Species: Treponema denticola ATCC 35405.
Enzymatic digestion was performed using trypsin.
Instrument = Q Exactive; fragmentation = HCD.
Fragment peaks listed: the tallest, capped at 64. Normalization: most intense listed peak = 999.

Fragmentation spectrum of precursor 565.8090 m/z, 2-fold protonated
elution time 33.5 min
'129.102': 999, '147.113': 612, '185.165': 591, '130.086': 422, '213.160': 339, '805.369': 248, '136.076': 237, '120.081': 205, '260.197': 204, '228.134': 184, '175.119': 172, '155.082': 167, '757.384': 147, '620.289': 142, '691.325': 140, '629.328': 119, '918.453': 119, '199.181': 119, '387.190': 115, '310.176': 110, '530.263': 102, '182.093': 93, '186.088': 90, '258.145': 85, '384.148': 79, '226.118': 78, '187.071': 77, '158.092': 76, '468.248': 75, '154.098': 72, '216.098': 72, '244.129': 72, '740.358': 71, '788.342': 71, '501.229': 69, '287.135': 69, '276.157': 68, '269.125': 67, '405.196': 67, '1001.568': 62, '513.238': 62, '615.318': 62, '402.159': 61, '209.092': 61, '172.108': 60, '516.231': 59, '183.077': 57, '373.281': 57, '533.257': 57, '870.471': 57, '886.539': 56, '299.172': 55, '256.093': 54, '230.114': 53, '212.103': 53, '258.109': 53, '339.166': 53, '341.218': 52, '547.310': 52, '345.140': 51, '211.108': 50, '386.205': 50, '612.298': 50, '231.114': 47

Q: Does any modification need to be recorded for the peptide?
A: Nope.

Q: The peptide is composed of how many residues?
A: The peptide has 10 residues.

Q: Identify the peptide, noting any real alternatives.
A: VLINASQEEK (99%)

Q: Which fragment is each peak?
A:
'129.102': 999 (y1-H2O), '147.113': 612 (y1), '185.165': 591 (a2), '130.086': 422 (y1-NH3), '213.160': 339 (b2), '805.369': 248 (y7), '136.076': 237 (?), '120.081': 205 (?), '260.197': 204 (?), '228.134': 184 (?), '175.119': 172 (?), '155.082': 167 (?), '757.384': 147 (?), '620.289': 142 (y5), '691.325': 140 (y6), '629.328': 119 (?), '918.453': 119 (y8), '199.181': 119 (?), '387.190': 115 (y3-H2O), '310.176': 110 (?), '530.263': 102 (?), '182.093': 93 (?), '186.088': 90 (?), '258.145': 85 (y2-H2O), '384.148': 79 (?), '226.118': 78 (?), '187.071': 77 (?), '158.092': 76 (?), '468.248': 75 (?), '154.098': 72 (?), '216.098': 72 (?), '244.129': 72 (?), '740.358': 71 (?), '788.342': 71 (y7-NH3), '501.229': 69 (?), '287.135': 69 (internal ASQ), '276.157': 68 (y2), '269.125': 67 (internal ASQ-H2O), '405.196': 67 (y3), '1001.568': 62 (?), '513.238': 62 (?), '615.318': 62 (?), '402.159': 61 (?), '209.092': 61 (?), '172.108': 60 (?), '516.231': 59 (y4-NH3), '183.077': 57 (?), '373.281': 57 (?), '533.257': 57 (y4), '870.471': 57 (?), '886.539': 56 (?), '299.172': 55 (internal INA), '256.093': 54 (?), '230.114': 53 (?), '212.103': 53 (?), '258.109': 53 (?), '339.166': 53 (?), '341.218': 52 (internal LIN), '547.310': 52 (?), '345.140': 51 (internal SQE), '211.108': 50 (?), '386.205': 50 (internal INAS), '612.298': 50 (?), '231.114': 47 (?)

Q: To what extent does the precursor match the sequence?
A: m/z (calc) = 565.8062; error = +4.9 ppm.